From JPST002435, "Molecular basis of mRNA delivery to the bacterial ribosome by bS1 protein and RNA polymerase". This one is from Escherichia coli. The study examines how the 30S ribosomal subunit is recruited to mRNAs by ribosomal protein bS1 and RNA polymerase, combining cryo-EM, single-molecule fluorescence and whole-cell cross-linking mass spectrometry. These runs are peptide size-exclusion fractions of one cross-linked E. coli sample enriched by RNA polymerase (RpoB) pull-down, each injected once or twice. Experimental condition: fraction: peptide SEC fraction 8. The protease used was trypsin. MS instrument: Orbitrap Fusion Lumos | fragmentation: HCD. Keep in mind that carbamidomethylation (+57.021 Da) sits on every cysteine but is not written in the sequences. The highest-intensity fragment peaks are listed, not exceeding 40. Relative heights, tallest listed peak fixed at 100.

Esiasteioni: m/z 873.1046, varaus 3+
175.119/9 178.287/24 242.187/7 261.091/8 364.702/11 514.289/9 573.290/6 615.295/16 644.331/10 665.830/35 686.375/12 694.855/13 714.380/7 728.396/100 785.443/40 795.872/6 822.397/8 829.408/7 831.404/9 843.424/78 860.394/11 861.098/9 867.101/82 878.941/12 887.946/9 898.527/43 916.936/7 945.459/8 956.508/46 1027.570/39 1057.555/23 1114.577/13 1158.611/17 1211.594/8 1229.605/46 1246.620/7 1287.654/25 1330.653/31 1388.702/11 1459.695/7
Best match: none found
Observed mass: 2616.292 Da